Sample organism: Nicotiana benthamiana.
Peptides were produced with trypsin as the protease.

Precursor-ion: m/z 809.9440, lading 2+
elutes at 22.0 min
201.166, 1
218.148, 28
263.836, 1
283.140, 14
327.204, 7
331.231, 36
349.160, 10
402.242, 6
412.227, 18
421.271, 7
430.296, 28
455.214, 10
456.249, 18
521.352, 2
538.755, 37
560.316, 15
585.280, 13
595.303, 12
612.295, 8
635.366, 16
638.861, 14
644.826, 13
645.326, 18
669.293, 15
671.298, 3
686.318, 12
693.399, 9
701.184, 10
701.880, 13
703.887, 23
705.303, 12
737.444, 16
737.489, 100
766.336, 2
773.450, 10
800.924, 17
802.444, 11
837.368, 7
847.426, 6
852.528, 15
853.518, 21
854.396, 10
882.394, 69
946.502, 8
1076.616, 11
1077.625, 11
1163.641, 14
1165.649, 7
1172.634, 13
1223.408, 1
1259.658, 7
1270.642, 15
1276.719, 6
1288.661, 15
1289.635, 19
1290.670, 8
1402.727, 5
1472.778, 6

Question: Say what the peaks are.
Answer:
m/z 737.489: y7
m/z 882.394: b9
m/z 538.755: b11²⁺
m/z 331.231: y3
m/z 430.296: y4
m/z 218.148: y2
m/z 456.249: b5
m/z 645.326: b13²⁺ 13C
m/z 800.924: precursor-H2O²⁺
m/z 1288.661: b13
m/z 852.528: y8
m/z 1270.642: b13-H2O
m/z 1163.641: y11
m/z 638.861: y12²⁺
m/z 644.826: b13²⁺
m/z 595.303: b12²⁺
m/z 1076.616: y10
m/z 1077.625: y10 13C
m/z 854.396: a9
m/z 612.295: b7-H2O
m/z 1276.719: y12
m/z 1472.778: b15

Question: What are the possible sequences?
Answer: AAAELSSHDPPIVLAK
Assignment confidence: 99%

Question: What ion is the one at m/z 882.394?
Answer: The ion at m/z 882.394 is b9, corresponding to the first 9 residues (AAAELSSHD), charge 1+.

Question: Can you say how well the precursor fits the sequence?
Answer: The error is +0.5 ppm relative to the theoretical m/z of 809.9436.

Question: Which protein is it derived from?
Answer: Protein disulfide-isomerase (LOC104225536, A0A1U7WEI8, Nicotiana sylvestris), residues 85 to 100 (not unique: other genes encoding it, 2).